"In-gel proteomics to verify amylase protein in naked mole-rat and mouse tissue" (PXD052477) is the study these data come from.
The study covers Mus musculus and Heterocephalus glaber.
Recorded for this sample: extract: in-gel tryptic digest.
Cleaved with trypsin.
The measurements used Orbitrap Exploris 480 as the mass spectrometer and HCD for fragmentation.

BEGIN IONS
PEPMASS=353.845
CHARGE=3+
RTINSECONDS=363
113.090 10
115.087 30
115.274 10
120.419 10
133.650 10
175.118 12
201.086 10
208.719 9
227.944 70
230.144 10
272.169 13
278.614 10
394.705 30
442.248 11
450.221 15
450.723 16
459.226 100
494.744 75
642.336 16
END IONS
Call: AAEEAERQR
Posterior probability: 0.99
Theoretical neutral mass: 1058.5105 Da
Share of listed intensity explained: 70%
Precursor neutral mass: 1058.513 Da
Order not fixed by the main ion series: E4-E6, R7-Q8
Explained peaks: 175.12: y1 | 230.14: y3^2 | 394.71: y6^2 | 459.23: y7^2 | 494.74: y8^2 | 442.25: y3-17 | 642.34: y5-17 | 450.22: y7-18^2 | 115.09: a2 | 201.09: int AE | 450.72: y7-18^2 13C